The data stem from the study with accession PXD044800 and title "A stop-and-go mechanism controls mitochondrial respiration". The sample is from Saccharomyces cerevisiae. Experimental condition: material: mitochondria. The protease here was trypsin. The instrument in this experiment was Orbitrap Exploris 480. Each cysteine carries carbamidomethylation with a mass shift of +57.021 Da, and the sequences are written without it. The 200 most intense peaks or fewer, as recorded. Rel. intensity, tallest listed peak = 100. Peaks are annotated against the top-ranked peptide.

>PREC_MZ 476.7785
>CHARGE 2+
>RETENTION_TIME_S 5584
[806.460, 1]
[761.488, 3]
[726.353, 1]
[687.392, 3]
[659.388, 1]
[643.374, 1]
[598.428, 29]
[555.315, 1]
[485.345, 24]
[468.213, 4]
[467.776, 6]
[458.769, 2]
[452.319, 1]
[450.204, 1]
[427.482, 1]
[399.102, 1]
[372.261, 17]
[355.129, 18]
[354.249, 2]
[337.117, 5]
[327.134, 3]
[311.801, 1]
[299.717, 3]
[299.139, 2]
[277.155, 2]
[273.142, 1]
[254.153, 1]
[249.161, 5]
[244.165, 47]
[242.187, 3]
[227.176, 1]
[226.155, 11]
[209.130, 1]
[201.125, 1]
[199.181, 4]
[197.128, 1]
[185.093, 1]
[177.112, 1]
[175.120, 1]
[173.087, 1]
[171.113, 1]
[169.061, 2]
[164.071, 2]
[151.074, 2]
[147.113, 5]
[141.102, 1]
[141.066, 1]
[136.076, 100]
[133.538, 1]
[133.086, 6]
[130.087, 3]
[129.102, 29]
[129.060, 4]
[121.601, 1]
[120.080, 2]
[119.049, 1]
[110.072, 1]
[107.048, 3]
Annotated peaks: y1 +K at 147.113; y2 +P at 244.165; y3 +K at 372.261; y4 +I at 485.345; y5 +L at 598.428; y5^2+ at 299.717; y6 +Y at 761.488; b2 +[+27.9949]-YY at 355.129; b3 +L at 468.213; y1-H2O at 129.102; y1-NH3 at 130.087; y2-H2O at 226.155; y3-H2O at 354.249; b2-H2O at 337.117; b3-H2O at 450.204; a1 at 164.071; a2 at 327.134; parent-H2O^2+ at 467.776; internal-LI-CO at 199.181; internal-LI at 227.176; internal-IK at 242.187; internal-YL-CO at 249.161; internal-YL at 277.155; immonium Y at 136.076
Proposed sequence: [+27.9949]-YYLIKPK
How sure: probable, 85%
Modified residues: formylation on the N-terminus; Calculated monoisotopic mass: 951.5430 Da; Error: -0.5 ppm; Bond coverage: 6 of 6; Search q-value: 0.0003; Order not shown by the fragments: none